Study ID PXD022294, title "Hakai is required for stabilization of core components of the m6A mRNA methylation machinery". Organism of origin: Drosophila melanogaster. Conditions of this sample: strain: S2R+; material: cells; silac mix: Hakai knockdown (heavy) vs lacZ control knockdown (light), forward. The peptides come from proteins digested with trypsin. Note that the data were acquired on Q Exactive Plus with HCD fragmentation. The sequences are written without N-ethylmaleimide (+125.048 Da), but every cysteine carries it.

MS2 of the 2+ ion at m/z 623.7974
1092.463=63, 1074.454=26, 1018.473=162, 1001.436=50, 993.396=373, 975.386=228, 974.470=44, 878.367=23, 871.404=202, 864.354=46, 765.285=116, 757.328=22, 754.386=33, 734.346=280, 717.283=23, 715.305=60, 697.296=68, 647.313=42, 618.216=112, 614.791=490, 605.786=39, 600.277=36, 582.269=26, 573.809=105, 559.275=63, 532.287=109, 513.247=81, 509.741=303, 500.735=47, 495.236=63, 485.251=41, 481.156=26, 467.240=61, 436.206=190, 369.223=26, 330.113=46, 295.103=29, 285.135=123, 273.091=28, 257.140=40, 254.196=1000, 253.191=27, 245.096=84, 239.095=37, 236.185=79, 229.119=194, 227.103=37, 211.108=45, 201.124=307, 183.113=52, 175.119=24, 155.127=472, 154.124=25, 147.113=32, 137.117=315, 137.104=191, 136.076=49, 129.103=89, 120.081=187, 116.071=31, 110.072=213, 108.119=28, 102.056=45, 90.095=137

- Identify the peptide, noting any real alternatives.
  1) EVFHSDYDVK[Label:13C(6)15N(2)] (confidence 99%)

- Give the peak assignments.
  254.196,y2
614.791,precursor-H2O++
155.127,y1
993.396,b8
137.117,y1-H2O
201.124,a2
509.741,y8++
734.346,y6
975.386,b8-H2O
110.072,imm. H
871.404,y7
229.119,b2
436.206,y7++
120.081,imm. F
1018.473,y8
285.135,int FH
532.287,y4
513.247,b4
236.185,y2-H2O
697.296,b6-H2O
1092.463,b9
495.236,b4-H2O
559.275,y9++
715.305,b6
136.076,imm. Y
500.735,y8-H2O++
102.056,a1
211.108,b2-H2O
647.313,y5
485.251,a4
257.140,int FH-CO
600.277,b5
582.269,b5-H2O
481.156,int SDYD
369.223,y3
1074.454,b9-H2O
878.367,b7

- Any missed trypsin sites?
  The peptide contains none.

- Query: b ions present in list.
  b2, b4, b5, b6, b7, b8 and b9.

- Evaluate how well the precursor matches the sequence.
  The mass error is +3.6 ppm, as the calculated m/z is 623.7951.

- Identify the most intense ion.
  The ion y2 accounts for m/z 254.196: the last 2 residues (VK), charge 1+.